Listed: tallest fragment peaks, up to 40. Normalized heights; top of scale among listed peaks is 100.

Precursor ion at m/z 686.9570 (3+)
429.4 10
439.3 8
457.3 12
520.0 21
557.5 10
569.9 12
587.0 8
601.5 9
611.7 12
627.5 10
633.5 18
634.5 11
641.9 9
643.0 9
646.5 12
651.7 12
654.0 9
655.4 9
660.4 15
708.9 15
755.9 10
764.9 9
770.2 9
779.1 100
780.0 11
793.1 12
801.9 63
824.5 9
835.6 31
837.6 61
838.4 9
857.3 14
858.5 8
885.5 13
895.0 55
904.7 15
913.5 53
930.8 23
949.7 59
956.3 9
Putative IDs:
1. [+27.9949]-NKWWYDKGEC[+57.0215]GSGGGDSK - outside chance
2. NK[+27.9949]WWYDKGEC[+57.0215]GSGGGDSK - outside chance
Measured neutral mass: 2057.849 Da
Assigned peaks (top candidate): {"b3-H2O": 439.3, "b3": 457.3, "y12²⁺": 569.9, "y13²⁺": 627.5, "y14²⁺": 708.9, "b12²⁺": 770.2, "y15²⁺": 801.9, "y9": 824.5, "y16²⁺": 895.0, "b16²⁺": 913.5}

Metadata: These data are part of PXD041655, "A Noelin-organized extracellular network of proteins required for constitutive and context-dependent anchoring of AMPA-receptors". Species listed for the study: Mus musculus and Rattus norvegicus. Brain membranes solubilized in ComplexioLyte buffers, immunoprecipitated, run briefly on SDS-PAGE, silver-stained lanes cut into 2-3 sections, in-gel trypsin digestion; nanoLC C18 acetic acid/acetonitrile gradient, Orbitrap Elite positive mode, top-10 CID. The sample: method: Orbitrap Elite, nanoLC-MS/MS, CID top-10, positive; genotype: wild type; treatment: affinity purification with anti-GluA1-4 antibody mix. Digestion of the proteins employed trypsin. Peptide fragmentation: CID. The fragment scans are low resolution (about ±0.5 m/z).